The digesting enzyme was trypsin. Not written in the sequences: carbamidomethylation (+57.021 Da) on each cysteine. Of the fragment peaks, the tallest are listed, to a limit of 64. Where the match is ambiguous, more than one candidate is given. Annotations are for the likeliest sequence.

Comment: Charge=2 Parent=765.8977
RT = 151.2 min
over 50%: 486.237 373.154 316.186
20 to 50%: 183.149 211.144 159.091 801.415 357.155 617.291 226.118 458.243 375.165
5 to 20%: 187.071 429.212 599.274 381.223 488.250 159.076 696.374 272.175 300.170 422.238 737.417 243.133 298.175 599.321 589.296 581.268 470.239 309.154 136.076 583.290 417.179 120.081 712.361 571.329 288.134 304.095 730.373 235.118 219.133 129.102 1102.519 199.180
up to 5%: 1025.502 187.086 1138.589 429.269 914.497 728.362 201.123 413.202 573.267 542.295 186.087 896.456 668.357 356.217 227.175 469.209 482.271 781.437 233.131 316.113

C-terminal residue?
S = serine.

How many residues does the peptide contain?
The peptide has 13 residues.

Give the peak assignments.
159.091 = W immonium, 201.123 = y2-H2O, 219.133 = y2, 298.175 = y3-H2O, 316.186 = y3, 356.217 = int(LEI), 357.155 = b3-H2O, 373.154 = int(PQM(+15.99)), 375.165 = b3, 429.212 = int(WLE), 429.269 = y4, 470.239 = b4-H2O, 486.237 = int(IPQM(+15.99)), 488.250 = b4, 542.295 = int(WLEI), 583.290 = int(PQM(+15.99)IP), 589.296 = a5, 617.291 = b5, 696.374 = int(PQM(+15.99)IPL), 712.361 = b6-H2O, 730.373 = b6, 737.417 = y7-CH4SO, 801.415 = y7, 914.497 = y8, 1102.519 = b9

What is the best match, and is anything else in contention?
STWLEIPQM(+15.99)IPLS
Posterior probability: 0.99

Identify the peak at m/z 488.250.
mz=488.250; ion=b4; description=the first 4 residues (STWL), charge 1+

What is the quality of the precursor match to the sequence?
The expected m/z is 765.8973, making the error +0.6 ppm.